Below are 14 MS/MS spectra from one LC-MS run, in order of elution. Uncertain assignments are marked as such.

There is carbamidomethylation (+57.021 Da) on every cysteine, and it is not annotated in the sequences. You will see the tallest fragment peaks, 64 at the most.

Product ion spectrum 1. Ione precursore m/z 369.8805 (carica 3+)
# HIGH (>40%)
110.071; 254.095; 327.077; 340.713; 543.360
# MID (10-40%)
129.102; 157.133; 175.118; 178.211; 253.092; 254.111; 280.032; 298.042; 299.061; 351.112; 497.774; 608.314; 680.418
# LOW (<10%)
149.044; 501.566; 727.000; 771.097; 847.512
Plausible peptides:
1. LADQHGLVVR (90%)
Modifications: none
Monoisotopic mass: 1106.6196 Da
Matched intensity: 43%
Order not shown by the fragments: A2-Q4, G6-V9
Marked peaks: 110.071: immonium H | 157.133: a(2) | 175.118: y(1) | 340.713: y(6)++ | 497.774: y(9)++ | 543.360: y(5) | 680.418: y(6)

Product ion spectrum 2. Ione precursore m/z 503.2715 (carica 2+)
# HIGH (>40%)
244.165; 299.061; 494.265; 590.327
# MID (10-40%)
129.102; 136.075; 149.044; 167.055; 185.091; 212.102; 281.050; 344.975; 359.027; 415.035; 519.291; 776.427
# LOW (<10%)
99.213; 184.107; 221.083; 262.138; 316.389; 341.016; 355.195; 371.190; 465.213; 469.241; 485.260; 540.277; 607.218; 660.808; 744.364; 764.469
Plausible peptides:
1. QTSVAFQPK (99%)
Modifications: none
Monoisotopic mass: 1004.5291 Da
Matched intensity: 40%
Species: Mycolicibacterium smegmatis
Order not shown by the fragments: Q1-T2, S3-V4, F6-Q7, P8-K9
Marked peaks: 129.102: y(1)-H2O | 212.102: b(2)-H2O | 244.165: y(2) | 355.195: y(3)-NH3 | 469.241: b(5)-H2O | 494.265: parent-H2O++ | 519.291: y(4) | 590.327: y(5) | 744.364: b(7)-H2O | 776.427: y(7)

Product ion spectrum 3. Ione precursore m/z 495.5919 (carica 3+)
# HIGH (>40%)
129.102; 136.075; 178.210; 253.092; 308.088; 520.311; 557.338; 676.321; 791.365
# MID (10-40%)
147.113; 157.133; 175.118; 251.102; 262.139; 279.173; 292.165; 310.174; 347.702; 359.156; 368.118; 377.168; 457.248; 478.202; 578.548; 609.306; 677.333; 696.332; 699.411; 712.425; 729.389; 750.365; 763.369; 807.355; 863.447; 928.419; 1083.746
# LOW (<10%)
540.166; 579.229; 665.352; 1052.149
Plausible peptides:
1. DFRGDTVHPATLR (90%)
Modifications: none
Monoisotopic mass: 1483.7532 Da
Matched intensity: 23%
Species: Mycolicibacterium smegmatis
Order not shown by the fragments: F2-V7, P9-L12
Marked peaks: 175.118: y(1) | 279.173: y(5)++ | 347.702: y(6)++ | 457.248: y(12)+++ | 557.338: y(5) | 763.369: a(7) | 791.365: b(7) | 928.419: b(8)

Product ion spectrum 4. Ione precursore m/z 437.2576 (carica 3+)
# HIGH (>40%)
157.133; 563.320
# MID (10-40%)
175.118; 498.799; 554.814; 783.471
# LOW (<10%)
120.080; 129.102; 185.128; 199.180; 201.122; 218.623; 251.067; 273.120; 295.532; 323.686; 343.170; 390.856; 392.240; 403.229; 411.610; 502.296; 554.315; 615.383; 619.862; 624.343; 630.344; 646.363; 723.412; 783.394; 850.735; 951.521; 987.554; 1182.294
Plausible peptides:
1. ALEGRPALVLDR (99%)
Modifications: none
Monoisotopic mass: 1308.7514 Da
Matched intensity: 80%
Species: Mycolicibacterium smegmatis
Order not shown by the fragments: G4-R5, L10-D11
Marked peaks: 157.133: a(2) | 175.118: y(1) | 185.128: b(2) | 273.120: y(2)-NH3 | 343.170: internal EGR | 392.240: y(7)++ | 403.229: y(3) | 498.799: y(9)++ | 502.296: y(4) | 554.315: y(10)-H2O++ | 554.814: y(10)-H2O++ isotope | 563.320: y(10)++ | 615.383: y(5) | 619.862: y(11)++ | 624.343: b(6) | 783.471: y(7)

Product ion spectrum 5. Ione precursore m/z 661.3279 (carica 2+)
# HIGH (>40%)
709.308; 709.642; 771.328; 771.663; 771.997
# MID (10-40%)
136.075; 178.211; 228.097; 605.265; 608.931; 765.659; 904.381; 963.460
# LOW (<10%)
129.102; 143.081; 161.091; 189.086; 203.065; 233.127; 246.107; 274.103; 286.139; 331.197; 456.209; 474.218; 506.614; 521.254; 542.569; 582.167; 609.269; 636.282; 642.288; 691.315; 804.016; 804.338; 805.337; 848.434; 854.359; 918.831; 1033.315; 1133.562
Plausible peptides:
1. STGLDVLDTESKG (90%)
Modifications: none
Monoisotopic mass: 1320.6409 Da
Matched intensity: 15%
Species: Mycolicibacterium smegmatis
Order not shown by the fragments: S1-T2, V6-L7, T9-G13
Marked peaks: 161.091: a(2) | 189.086: b(2) | 228.097: b(3)-H2O | 246.107: b(3) | 456.209: b(5)-H2O | 474.218: b(5) | 521.254: y(5) | 636.282: y(6) | 848.434: y(8) | 963.460: y(9) | 1133.562: y(11)

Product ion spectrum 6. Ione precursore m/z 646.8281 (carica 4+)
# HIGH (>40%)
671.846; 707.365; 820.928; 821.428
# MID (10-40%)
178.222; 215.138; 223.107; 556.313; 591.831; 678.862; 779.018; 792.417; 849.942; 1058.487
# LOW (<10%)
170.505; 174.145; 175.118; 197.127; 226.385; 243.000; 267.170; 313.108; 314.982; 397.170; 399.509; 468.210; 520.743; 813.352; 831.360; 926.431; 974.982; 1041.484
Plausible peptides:
1. GSEHYVGTLGGLACAGSPIREPVTR (90%)
Modifications: only the fixed ones
Monoisotopic mass: 2583.2864 Da
Matched intensity: 75%
Species: Mycolicibacterium smegmatis
Order not shown by the fragments: G1-T8, G16-T24
Marked peaks: 175.118: y(1) | 197.127: internal PV | 215.138: internal TL | 520.743: b(11)-H2O++ | 556.313: y(10)++ | 591.831: y(11)++ | 671.846: y(12)++ | 707.365: y(13)++ | 792.417: y(15)++ | 813.352: b(8)-H2O | 820.928: y(16)++ | 821.428: y(16)++ isotope | 831.360: b(8) | 926.431: b(9)-H2O | 1058.487: b(11)

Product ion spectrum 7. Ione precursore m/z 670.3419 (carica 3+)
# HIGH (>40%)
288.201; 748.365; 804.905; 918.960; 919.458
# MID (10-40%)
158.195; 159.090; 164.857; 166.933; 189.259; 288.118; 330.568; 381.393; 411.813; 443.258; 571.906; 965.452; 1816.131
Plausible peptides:
1. ATDLINRYPDNGYLDLR (90%)
Modifications: none
Monoisotopic mass: 2008.0014 Da
Matched intensity: 57%
Species: Mycolicibacterium smegmatis
Order not shown by the fragments: A1-T2, N6-D15, L16-R17
Marked peaks: 288.118: b(3) | 288.201: y(2) | 748.365: y(12)++ | 804.905: y(13)++ | 918.960: y(15)++ | 919.458: y(15)++ isotope

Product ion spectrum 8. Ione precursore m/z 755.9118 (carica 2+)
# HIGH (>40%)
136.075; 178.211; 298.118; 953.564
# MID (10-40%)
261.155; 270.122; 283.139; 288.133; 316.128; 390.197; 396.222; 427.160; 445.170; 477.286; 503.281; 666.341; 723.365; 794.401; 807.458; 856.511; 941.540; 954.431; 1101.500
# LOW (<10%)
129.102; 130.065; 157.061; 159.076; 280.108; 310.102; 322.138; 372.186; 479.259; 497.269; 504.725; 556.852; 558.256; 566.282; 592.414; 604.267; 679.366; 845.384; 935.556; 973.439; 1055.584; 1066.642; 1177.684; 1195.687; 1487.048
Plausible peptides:
1. EWELPPIEELKK (90%)
Modifications: none
Monoisotopic mass: 1509.8079 Da
Matched intensity: 38%
Species: Mycolicibacterium smegmatis
Order not shown by the fragments: E1-W2, P6-K12
Marked peaks: 129.102: y(1)-H2O | 288.133: a(2) | 298.118: b(2)-H2O | 316.128: b(2) | 427.160: b(3)-H2O | 445.170: b(3) | 477.286: y(8)++ | 558.256: b(4) | 566.282: internal PPIEE | 679.366: internal PPIEEL | 856.511: y(7) | 935.556: y(8)-H2O | 953.564: y(8) | 1066.642: y(9) | 1177.684: y(10)-H2O | 1195.687: y(10)
Apparently also in the isolation window: SAYPGQITSNM(ox)FCAGYLEGGK, 3+, precursor 756.34. Ions: 159.076: b(2) | 261.155: y(3) | 322.138: b(3) | 390.197: y(4) | 503.281: y(5) | 604.267: b(6) | 666.341: y(6) | 723.365: y(7) | 794.401: y(8) | 954.431: y(9) | 1101.500: y(10)

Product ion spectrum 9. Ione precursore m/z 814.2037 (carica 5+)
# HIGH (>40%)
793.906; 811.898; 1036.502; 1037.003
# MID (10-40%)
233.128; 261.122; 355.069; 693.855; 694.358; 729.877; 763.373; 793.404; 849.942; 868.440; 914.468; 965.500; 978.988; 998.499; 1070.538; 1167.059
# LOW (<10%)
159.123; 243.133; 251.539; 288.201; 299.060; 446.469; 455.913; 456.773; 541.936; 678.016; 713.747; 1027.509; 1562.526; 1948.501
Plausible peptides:
1. NFRDVTRVPVSDAQLEEDPYLPPYYHPGPEAPEIR (90%)
Modifications: none
Monoisotopic mass: 4065.9861 Da
Matched intensity: 76%
Species: Mycolicibacterium smegmatis
Order not shown by the fragments: N1-D12, A13-Q14, P19-L21, P23-H26, G28-E33, I34-R35
Marked peaks: 233.128: internal PY-CO | 243.133: internal LE | 261.122: internal PY | 288.201: y(2) | 693.855: b(12)++ | 694.358: b(12)++ isotope | 763.373: y(13)++ | 793.404: b(14)++ | 793.906: b(14)++ isotope | 811.898: y(14)++ | 849.942: b(15)++ | 868.440: y(8) | 914.468: b(16)++ | 965.500: y(9) | 978.988: b(17)++ | 998.499: y(17)++ | 1036.502: b(18)++ | 1037.003: b(18)++ isotope

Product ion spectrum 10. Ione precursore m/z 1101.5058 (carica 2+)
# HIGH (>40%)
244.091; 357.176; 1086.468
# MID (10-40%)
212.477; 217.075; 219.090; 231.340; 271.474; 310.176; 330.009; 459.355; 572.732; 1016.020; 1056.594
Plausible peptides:
1. DGALVNLMNSTPDGDYQTYK (60%)
Marked peaks: 244.091: b(3) | 310.176: y(2) | 357.176: b(4) | 1086.468: y(9)

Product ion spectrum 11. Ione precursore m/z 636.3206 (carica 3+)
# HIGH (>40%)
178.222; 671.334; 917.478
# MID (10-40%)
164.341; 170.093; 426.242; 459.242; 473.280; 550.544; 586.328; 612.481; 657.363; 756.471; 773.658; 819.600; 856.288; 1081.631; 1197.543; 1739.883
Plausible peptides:
1. QVQMIFQDPYASLNPR (60%)
Marked peaks: 459.242: y(8)++ | 586.328: y(5) | 657.363: y(6) | 917.478: y(8)

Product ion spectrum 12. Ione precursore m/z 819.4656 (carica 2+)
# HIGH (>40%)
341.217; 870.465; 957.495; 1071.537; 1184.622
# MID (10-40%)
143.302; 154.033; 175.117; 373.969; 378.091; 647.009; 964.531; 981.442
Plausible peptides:
1. VLQLLNSPDAADILR (90%)
Modifications: none
Monoisotopic mass: 1636.9148 Da
Matched intensity: 68%
Species: Mycolicibacterium smegmatis
Order not shown by the fragments: V1-Q3, P8-L14
Marked peaks: 175.117: y(1) | 341.217: b(3) | 870.465: y(8) | 957.495: y(9) | 1071.537: y(10) | 1184.622: y(11)

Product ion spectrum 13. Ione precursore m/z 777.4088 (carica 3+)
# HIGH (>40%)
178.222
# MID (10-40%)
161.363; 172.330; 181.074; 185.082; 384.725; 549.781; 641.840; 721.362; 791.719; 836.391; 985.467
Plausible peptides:
1. TDRQQDAGLLLALVDTVTMNR (90%)
Modifications: none
Monoisotopic mass: 2329.2060 Da
Matched intensity: 34%
Species: Mycolicibacterium smegmatis
Order not shown by the fragments: T1-L9, L11-A12, L13-V14, T16-R21
Marked peaks: 549.781: b(10)++ | 641.840: b(12)++ | 721.362: y(6) | 836.391: y(7) | 985.467: b(9)

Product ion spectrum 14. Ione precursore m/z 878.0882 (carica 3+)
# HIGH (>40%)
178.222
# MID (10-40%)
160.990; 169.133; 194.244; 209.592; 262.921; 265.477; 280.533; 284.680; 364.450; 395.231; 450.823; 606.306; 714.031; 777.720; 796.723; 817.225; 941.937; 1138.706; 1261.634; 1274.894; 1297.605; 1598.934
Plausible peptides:
1. FVDFQIPEDMLGEYTQITTEQK (60%)
Marked peaks: 606.306: y(5) | 941.937: y(16)++ | 1297.605: y(11)

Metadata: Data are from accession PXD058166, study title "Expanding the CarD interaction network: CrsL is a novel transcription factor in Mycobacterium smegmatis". Source organism: Mycolicibacterium smegmatis. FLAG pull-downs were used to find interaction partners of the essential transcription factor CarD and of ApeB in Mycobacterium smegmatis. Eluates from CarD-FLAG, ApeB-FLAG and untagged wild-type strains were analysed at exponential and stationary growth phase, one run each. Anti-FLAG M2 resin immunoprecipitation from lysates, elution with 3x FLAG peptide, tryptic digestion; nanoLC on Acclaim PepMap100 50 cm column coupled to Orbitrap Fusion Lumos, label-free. Sample details: material: cells; genotype: wild type (untagged); time: stationary phase (24 h); medium: Middlebrook 7H9 with 0.2% glycerol and 0.05% Tween 80; extract: anti-FLAG immunoprecipitation eluate. Protein cleavage by trypsin. MS instrument: Orbitrap Fusion Lumos | fragmentation: HCD.